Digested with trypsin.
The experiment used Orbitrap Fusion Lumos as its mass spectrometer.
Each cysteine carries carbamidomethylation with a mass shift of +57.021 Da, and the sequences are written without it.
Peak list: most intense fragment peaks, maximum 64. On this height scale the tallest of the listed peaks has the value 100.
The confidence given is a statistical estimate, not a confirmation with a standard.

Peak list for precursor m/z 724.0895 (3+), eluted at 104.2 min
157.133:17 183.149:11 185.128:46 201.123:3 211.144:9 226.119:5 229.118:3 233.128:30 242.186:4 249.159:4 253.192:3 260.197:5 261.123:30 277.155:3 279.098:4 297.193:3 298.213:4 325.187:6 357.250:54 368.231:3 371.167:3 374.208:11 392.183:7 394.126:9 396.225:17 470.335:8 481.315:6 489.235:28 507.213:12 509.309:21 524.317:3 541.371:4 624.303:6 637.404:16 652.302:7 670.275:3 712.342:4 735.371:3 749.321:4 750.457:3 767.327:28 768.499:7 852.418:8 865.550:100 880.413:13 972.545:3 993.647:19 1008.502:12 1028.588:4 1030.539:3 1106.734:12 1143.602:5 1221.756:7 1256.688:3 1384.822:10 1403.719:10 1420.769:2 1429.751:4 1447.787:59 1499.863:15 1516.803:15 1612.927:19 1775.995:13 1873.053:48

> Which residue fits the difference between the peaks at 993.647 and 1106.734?
The match is leucine or isoleucine (L/I): gap 113.087, residue mass 113.084.

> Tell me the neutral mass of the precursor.
With 1.00728 as the proton mass, (m/z − 1.00728) × 3 = 2169.247 Da.

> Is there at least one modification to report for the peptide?
Negative.

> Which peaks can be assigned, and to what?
[(260.197, "y2"), (357.250, "y3"), (470.335, "y4"), (541.371, "y5"), (768.499, "y8"), (865.550, "y9"), (993.647, "y10"), (1106.734, "y11"), (1221.756, "y12"), (1384.822, "y13"), (1612.927, "y15"), (1775.995, "y16"), (1873.053, "y17"), (185.128, "b2"), (298.213, "b3"), (242.186, "y2-H2O"), (157.133, "a2"), (183.149, "internal IP-CO"), (201.123, "internal LD-CO"), (211.144, "internal IP"), (226.119, "internal PGA"), (229.118, "internal LD"), (233.128, "internal PY-CO"), (249.159, "internal YL-CO"), (261.123, "internal PY"), (277.155, "internal YL"), (279.098, "internal DY"), (325.187, "internal PGAV"), (374.208, "internal IPY"), (392.183, "internal YLD"), (394.126, "internal DYD"), (396.225, "internal PGAVA"), (489.235, "internal PYLD"), (507.213, "internal LDYD"), (509.309, "internal PGAVAL"), (652.302, "internal PYLDY"), (767.327, "internal PYLDYD")]

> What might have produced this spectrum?
  IAIPYLDYDLKPGAVALPLK (99%)

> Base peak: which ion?
m/z 865.550 is due to y9, that is, the last 9 residues (PGAVALPLK), charge 1+.

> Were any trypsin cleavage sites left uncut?
None.

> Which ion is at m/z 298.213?
Identity of m/z 298.213: b3 - the first 3 residues (IAI), charge 1+.